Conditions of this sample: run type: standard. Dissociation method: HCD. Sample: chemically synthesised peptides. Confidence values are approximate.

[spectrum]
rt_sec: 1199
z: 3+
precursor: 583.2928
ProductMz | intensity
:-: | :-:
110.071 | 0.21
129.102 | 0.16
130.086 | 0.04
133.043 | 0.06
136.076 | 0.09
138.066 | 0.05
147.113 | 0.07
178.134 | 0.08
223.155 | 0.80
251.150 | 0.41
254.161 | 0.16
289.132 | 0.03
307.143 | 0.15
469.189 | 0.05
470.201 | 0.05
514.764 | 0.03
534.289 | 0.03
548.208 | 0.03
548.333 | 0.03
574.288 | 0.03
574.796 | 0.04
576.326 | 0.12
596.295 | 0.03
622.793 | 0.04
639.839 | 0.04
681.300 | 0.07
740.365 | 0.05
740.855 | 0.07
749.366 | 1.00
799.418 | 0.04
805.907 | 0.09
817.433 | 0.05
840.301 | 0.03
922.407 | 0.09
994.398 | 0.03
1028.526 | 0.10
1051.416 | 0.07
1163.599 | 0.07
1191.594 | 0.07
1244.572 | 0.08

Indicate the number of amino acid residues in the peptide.
Its length is 15 residues.

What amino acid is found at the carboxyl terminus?
Lysine (K)

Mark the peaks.
147.113 [y1 +K], 307.143 [y2 +C(+57.02)], 681.300 [y5 +PNY], 922.407 [y8 +PGS], 1244.572 [y11 +PPQ], 622.793 [y11^2+], 749.366 [y13^2+ +PR], 805.907 [y14^2+ +I], 251.150 [b2 +HI], 534.289 [b10^2+], 639.839 [b12^2+ +PN], 129.102 [y1-H2O], 130.086 [y1-NH3], 289.132 [y2-H2O], 740.365 [y13-H2O^2+], 740.855 [y13-NH3^2+], 223.155 [a2], 254.161 [PR internal], 576.326 [PRPPQ internal], 110.071 [imm(H)], 133.043 [imm(C(cam))], 136.076 [imm(Y)]

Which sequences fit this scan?
1) HIPRPPQPGSPNYC(+57.02)K	99%

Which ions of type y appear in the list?
y1, y2, y5, y8, y11, y13 and y14.

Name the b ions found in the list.
b2, b10 and b12.

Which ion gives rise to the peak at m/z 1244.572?
Ion: y11. m/z: 1244.572. Corresponds to the last 11 residues (PPQPGSPNYCK), charge 1+.